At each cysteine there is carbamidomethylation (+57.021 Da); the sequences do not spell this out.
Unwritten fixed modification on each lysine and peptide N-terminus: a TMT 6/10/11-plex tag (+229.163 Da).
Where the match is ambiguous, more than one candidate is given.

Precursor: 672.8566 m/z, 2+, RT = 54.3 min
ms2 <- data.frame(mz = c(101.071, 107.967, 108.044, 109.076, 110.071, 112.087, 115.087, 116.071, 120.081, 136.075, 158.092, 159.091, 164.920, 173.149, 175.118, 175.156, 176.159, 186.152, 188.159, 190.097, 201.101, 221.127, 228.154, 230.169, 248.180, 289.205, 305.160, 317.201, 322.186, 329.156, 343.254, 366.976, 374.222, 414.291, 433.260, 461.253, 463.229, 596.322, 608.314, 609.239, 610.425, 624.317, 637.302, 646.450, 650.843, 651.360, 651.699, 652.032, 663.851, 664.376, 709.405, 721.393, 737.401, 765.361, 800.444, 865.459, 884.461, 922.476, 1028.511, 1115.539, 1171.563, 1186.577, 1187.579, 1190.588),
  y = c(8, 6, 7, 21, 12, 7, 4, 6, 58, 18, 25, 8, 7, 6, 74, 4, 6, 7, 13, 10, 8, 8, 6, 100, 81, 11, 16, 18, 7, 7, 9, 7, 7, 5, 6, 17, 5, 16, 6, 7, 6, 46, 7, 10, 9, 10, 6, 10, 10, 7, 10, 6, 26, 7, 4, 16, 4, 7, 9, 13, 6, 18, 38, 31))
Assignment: SGSYLQGTFR
ID confidence: 0.99
Mods: only the fixed ones
Monoisotopic mass: 1343.7037 Da
Share of listed intensity explained: 55%
Protein: Exosome complex exonuclease RRP44 (Dis3, Q9CSH3)
Location: 243-252
Precursor neutral mass: 1343.699 Da
Residues whose order the peaks leave open: none
Peak identities:
- 230.169: cleaved tag
- 175.118: y1
- 120.081: immonium F
- 624.317: b4
- 737.401: b5
- 158.092: y1-17
- 317.201: b1
- 136.075: immonium Y
- 461.253: b3
- 305.160: y2-17
- 865.459: b6
- 596.322: a4
- 289.205: a1
- 663.851: precursor-18^2
- 709.405: a5
- 1028.511: y9
- 101.071: immonium Q
- 922.476: b7
- 322.186: y2
- 374.222: b2
- 112.087: immonium R-17
- 608.314: y5
- 721.393: y6
- 433.260: a3
- 463.229: y4-17
- 884.461: y7

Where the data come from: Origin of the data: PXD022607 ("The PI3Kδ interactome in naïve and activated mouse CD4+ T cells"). The sample derives from Mus musculus. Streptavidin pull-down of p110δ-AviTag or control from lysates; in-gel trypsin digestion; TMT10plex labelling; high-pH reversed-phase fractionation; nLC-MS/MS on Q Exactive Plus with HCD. Digestion protease: trypsin. The mass spectrometer used was Q Exactive Plus, with HCD as the fragmentation method.